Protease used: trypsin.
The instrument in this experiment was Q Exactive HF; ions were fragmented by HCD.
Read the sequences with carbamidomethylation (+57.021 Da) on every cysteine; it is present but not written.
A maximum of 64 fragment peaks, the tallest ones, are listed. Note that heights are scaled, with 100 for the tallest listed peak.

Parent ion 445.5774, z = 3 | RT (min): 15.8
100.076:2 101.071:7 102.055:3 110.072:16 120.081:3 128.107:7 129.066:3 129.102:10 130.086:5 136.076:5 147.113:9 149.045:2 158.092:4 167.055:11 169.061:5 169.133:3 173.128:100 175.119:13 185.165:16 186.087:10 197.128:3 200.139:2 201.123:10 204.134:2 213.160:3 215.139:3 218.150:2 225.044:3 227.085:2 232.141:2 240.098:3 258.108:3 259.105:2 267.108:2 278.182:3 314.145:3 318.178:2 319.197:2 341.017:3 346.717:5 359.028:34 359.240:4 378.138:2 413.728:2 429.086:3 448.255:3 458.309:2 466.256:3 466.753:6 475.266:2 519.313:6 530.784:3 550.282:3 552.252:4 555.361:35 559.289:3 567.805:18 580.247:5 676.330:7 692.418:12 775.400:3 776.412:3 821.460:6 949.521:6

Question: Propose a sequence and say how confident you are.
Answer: SIGQQEHPVAIR - 99%

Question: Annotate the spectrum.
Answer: 101.071 -> Q immonium, 102.055 -> E immonium, 110.072 -> H immonium, 158.092 -> y1-NH3, 169.133 -> PV-CO internal, 173.128 -> a2, 175.119 -> y1, 186.087 -> GQ internal, 197.128 -> PV internal, 201.123 -> b2, 240.098 -> QE-H2O internal, 258.108 -> QE internal, 267.108 -> EH internal, 278.182 -> y5++, 314.145 -> GQQ internal, 346.717 -> y6++, 359.240 -> y3, 458.309 -> y4, 466.256 -> y8-H2O++, 466.753 -> y8-NH3++, 475.266 -> y8++, 530.784 -> y9-NH3++, 555.361 -> y5, 559.289 -> y10-NH3++, 567.805 -> y10++, 692.418 -> y6, 821.460 -> y7, 949.521 -> y8

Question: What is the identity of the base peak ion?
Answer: At m/z 173.128 the ion is a2, which denotes the first 2 residues (SI), charge 1+, minus CO.

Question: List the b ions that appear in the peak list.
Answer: b2.

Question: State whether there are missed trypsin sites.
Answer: No.